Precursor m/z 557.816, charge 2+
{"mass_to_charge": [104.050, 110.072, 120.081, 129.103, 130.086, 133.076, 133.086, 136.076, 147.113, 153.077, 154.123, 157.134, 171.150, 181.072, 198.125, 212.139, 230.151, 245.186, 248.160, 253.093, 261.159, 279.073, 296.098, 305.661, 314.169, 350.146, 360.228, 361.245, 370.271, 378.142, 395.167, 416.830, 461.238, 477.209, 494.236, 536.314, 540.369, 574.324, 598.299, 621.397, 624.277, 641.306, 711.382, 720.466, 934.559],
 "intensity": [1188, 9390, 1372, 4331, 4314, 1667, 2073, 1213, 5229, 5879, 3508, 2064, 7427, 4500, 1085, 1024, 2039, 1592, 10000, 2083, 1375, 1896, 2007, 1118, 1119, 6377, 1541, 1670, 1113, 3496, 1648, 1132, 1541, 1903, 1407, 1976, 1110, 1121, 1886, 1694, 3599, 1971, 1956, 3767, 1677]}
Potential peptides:
1. (+43.01)-HDVVFLITK [0.90]
Modified residues: carbamylation on the N-terminus; Share of listed intensity explained: 56%; Measured neutral mass: 1113.617 Da
Peak annotations: {"110.072": "H immonium", "120.081": "F immonium", "129.103": "y_1-H2O", "130.086": "y_1-NH3", "147.113": "y_1", "153.077": "a_1", "181.072": "b_1", "230.151": "y_2-H2O", "248.160": "y_2", "261.159": "int(FL)", "296.098": "b_2", "314.169": "int(DVV)", "360.228": "int(VFL)", "361.245": "y_3", "395.167": "b_3", "461.238": "int(DVVF)", "494.236": "b_4", "621.397": "y_5", "641.306": "b_5", "720.466": "y_6", "934.559": "y_8"}

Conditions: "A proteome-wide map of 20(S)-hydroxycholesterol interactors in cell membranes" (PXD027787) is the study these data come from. The sample under study is from Mus musculus. Conditions of this sample: strain: NIH3T3; material: cell lysate; extract: biotinylated 20(S)-hydroxycholesterol probe pulldown. Cleavage enzyme: trypsin. Precursors were fragmented using HCD.